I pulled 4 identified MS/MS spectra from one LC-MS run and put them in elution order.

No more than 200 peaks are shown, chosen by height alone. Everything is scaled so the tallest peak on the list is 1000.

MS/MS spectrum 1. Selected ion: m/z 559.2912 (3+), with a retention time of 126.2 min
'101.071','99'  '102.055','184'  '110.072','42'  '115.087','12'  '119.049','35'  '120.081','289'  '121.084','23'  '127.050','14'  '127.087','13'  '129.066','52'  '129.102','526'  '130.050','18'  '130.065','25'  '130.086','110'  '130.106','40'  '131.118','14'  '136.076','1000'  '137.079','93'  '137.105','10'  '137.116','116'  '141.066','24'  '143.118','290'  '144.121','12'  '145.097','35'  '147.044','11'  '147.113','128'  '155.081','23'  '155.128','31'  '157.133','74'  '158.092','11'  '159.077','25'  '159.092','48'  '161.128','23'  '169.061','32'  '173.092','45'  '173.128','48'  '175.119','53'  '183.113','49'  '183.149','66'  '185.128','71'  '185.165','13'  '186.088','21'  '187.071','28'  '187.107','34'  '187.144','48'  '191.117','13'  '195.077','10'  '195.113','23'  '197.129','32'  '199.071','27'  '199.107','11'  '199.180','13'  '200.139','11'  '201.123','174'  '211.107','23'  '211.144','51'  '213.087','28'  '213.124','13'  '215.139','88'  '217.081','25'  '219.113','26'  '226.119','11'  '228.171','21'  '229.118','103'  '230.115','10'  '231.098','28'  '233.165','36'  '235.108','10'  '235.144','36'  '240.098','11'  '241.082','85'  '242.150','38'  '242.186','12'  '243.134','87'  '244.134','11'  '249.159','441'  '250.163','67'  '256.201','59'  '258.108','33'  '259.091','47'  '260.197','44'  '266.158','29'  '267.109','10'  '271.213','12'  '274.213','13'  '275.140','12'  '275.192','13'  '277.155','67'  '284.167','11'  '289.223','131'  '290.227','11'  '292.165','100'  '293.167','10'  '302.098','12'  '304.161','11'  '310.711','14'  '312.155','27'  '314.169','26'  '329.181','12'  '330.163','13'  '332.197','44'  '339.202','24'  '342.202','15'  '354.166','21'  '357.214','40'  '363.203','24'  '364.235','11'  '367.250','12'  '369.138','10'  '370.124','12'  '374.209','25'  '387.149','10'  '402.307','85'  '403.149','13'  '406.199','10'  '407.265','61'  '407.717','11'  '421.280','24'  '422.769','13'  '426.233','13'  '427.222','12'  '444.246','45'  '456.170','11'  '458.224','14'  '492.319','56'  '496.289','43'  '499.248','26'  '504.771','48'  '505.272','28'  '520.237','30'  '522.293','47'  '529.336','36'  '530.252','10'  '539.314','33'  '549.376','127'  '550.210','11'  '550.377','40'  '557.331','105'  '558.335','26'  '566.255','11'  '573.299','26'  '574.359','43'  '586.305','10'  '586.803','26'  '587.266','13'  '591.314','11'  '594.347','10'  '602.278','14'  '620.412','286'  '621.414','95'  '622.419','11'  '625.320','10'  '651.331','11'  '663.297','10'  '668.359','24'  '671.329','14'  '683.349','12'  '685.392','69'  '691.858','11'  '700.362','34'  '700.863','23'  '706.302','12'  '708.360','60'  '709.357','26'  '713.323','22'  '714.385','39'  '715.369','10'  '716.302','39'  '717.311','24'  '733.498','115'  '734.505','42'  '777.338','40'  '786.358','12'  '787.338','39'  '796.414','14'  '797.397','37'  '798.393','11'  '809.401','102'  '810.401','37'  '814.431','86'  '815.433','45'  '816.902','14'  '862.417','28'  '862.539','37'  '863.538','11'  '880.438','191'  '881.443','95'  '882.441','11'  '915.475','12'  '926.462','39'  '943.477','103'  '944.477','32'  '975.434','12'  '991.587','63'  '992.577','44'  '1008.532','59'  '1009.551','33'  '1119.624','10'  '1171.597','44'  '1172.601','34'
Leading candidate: YIEVYKATGEDFLK (99%)
Organism: Homo sapiens | Measured neutral mass: 1674.852 Da | Order not fixed by the main ion series: Y1-I2
Fragment matches:
Y immonium: 136.076
y1-H2O+: 129.102
a2+: 249.159
F immonium: 120.081
y8+: 880.438
E immonium: 102.055
y1+: 147.113
y1-NH3+: 130.086
y7+: 809.401
y8+ M+1: 881.443
Y immonium M+1: 137.079
a2+ M+1: 250.163
b2+: 277.155
y3+: 407.265
y6+: 708.360
y9+: 1008.532
y9++: 504.771
y4+: 522.293
y2+: 260.197
y10+: 1171.597
y7+ M+1: 810.401
y12++: 700.362
y10+ M+1: 1172.601
y9++ M+1: 505.272
y6+ M+1: 709.357
int(YKA): 363.203
y12++ M+1: 700.863
F immonium M+1: 121.084
int(IEV): 342.202
b6+: 796.414
int(GED): 302.098
y2-H2O+: 242.186
y8+ M+2: 882.441
y5+: 651.331
y10++: 586.305
int(ATG): 230.115
b3+: 406.199

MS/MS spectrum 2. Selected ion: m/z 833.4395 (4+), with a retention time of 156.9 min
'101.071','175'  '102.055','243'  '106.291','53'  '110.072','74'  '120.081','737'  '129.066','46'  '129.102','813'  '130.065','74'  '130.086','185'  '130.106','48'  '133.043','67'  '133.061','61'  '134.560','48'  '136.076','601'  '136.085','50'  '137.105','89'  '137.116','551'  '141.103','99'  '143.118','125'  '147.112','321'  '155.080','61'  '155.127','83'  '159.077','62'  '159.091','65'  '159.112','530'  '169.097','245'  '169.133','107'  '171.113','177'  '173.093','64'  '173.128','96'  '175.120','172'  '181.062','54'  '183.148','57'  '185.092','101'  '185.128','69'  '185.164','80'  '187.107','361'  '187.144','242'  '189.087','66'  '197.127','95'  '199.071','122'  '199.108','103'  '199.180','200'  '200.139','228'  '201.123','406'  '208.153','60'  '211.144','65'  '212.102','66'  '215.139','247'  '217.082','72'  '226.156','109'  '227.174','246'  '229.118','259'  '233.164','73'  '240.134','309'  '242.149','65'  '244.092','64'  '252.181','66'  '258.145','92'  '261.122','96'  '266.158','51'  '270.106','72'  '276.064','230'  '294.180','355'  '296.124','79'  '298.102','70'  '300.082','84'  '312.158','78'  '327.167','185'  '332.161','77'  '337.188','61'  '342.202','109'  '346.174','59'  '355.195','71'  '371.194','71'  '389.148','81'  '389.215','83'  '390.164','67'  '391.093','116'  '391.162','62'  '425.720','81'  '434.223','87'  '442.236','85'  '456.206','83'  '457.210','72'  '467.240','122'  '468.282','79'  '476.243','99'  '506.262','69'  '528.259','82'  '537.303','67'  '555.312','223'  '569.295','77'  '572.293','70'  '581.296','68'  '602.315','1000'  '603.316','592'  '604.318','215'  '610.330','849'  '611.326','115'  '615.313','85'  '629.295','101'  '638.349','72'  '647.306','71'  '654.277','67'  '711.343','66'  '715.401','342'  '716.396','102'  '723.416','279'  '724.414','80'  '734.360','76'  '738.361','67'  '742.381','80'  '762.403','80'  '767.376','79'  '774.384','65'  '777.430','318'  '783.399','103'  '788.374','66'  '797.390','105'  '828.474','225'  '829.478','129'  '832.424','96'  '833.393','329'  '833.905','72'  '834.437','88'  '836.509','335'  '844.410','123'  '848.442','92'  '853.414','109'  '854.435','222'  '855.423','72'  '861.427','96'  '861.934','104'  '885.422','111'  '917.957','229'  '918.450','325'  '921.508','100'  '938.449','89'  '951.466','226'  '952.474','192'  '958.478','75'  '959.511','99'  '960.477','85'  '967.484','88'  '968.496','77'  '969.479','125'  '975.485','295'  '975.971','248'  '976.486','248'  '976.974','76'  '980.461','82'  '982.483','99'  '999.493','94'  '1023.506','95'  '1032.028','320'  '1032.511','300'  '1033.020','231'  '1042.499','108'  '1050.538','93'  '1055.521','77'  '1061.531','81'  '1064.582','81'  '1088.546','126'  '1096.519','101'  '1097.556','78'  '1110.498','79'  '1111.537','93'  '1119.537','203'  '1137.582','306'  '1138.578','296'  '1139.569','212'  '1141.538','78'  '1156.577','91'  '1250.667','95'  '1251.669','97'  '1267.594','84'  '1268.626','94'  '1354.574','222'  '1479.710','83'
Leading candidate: SVPKEISPDTTLLDLQNNDISELRKDDFK (90%)
Organism: Homo sapiens | Measured neutral mass: 3329.729 Da | Order not fixed by the main ion series: S1-V2, P3-T11, N18-D19, L23-D27
Fragment matches:
y1-H2O+: 129.102
F immonium: 120.081
a2+: 159.112
b2+: 187.107
y2+: 294.180
y1+: 147.112
y17++: 1032.028
y9+: 1137.582
b19-NH3++: 1032.511
y9+ M+1: 1138.578
y16++: 975.485
b7-H2O+: 723.416
b2-H2O+: 169.097
E immonium: 102.055
b19-NH3++ M+1: 1033.020
y15++: 917.957
int(PKEIS): 555.312
y1-NH3+: 130.086
Q immonium: 101.071
y18++: 1088.546
int(LLD): 342.202
y13++: 797.390
y14++ M+1: 861.934
y7+: 921.508
b12-NH3+: 1251.669
y14++: 861.427
y10+: 1250.667
y17-NH3++: 1023.506
y8+: 1050.538
y12+: 1479.710
int(PDTTL): 528.259
b7-H2O+ M+1: 724.414
int(PKEI): 468.282
b20++: 1097.556
y9++: 569.295
int(PKE): 355.195
y13-H2O++: 788.374
int(PKE-H2O): 337.188
y1-H2O+ M+1: 130.106

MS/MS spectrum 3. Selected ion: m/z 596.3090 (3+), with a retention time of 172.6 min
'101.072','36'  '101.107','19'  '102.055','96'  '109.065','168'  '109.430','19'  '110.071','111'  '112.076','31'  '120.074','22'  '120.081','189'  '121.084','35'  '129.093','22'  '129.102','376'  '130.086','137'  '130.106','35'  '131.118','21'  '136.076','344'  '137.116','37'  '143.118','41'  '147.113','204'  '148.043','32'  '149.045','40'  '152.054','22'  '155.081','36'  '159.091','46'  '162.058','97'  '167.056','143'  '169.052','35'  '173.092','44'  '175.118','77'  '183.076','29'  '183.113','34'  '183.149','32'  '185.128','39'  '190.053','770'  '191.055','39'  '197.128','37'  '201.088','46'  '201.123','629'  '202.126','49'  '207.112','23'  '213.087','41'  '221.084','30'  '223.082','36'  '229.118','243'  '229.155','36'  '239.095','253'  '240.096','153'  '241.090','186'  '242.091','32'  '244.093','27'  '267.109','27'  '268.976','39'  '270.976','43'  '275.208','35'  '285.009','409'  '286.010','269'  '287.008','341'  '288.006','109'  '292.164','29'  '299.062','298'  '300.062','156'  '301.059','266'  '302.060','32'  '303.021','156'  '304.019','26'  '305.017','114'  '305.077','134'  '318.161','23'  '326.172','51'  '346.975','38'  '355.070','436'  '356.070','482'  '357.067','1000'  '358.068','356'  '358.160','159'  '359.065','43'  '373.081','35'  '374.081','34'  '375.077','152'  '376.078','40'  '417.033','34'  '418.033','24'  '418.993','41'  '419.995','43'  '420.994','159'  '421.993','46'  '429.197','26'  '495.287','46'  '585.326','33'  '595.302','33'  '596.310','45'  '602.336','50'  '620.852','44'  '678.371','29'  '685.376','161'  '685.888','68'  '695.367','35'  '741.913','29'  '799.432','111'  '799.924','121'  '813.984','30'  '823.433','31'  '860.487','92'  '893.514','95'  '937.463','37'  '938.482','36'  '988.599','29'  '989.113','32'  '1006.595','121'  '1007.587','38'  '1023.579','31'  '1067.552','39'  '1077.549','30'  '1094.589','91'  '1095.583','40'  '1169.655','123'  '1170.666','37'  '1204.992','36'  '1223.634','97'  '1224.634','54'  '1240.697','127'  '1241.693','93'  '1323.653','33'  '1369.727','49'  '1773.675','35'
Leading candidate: [Acetyl]-M[Oxidation]DIEAYLERIGYKK (99%)
Organism: Homo sapiens | Measured neutral mass: 1785.905 Da | Order not fixed by the main ion series: E8-I10, G11-Y12
Fragment matches:
b1+: 190.053
y1-H2O+: 129.102
Y immonium: 136.076
y1+: 147.113
y11++: 685.376
int(DIE): 358.160
y1-NH3+: 130.086
b2+: 305.077
y10+: 1240.697
y9+: 1169.655
y8+: 1006.595
y13++: 799.432
a1+: 162.058
E immonium: 102.055
y7+: 893.514
y10+ M+1: 1241.693
y11+: 1369.727
y4+: 495.287
y10++: 620.852
b1+ M+1: 191.055
y9+ M+1: 1170.666
y2+: 275.208
y1-H2O+ M+1: 130.106
y9++: 585.326
y8-H2O+: 988.599
y12++: 741.913
int(DIEA): 429.197
K immonium: 101.107

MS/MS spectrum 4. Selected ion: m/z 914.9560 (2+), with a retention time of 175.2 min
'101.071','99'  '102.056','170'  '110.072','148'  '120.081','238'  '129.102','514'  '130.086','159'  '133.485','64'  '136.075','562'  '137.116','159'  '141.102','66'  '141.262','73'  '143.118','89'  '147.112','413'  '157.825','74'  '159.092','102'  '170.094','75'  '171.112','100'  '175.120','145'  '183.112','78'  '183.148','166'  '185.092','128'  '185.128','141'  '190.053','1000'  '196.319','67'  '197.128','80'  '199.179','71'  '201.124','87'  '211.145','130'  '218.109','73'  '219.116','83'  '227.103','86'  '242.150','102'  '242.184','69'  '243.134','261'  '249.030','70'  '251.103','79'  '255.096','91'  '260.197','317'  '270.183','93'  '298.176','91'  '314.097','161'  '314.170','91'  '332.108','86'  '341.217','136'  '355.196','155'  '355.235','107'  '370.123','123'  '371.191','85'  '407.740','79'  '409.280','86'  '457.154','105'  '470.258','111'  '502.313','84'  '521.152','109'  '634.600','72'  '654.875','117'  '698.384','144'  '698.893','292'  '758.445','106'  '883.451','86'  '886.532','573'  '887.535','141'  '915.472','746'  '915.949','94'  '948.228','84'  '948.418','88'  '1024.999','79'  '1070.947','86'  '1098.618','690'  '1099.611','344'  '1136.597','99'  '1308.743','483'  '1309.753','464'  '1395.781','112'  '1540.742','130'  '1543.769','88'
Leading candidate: [Acetyl]-M[Oxidation]EDSPLPDLRDIELK (99%)
Organism: Homo sapiens | Measured neutral mass: 1827.897 Da | Order not fixed by the main ion series: E2-D3, P5-L6, P7-D8, L9-D11, I12-E13
Fragment matches:
b1+: 190.053
y9+: 1098.618
y7+: 886.532
y1-H2O+: 129.102
y11+: 1308.743
y11+ M+1: 1309.753
y1+: 147.112
y2+: 260.197
E immonium: 102.056
int(EDS-H2O): 314.097
y1-NH3+: 130.086
y12++: 698.384
y7+ M+1: 887.535
b3-CH4SO+: 370.123
y11++: 654.875
y12+: 1395.781
b4+: 521.152
b4-CH4SO+: 457.154
int(SPL): 298.176
b2-CH4SO+: 255.096
int(EDS): 332.108
y4+: 502.313
y2-H2O+: 242.184

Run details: The specimen is from Homo sapiens. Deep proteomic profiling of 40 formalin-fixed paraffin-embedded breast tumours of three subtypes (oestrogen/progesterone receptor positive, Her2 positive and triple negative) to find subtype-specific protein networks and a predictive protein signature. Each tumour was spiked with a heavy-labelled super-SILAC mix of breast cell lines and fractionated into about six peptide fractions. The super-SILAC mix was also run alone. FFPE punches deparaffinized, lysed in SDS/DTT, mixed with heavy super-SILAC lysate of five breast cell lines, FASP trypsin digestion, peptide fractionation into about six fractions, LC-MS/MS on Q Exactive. Sample details: material: breast tumour tissue (FFPE) spiked with super-SILAC mix. The proteins underwent trypsin digestion. Fragmentation | HCD.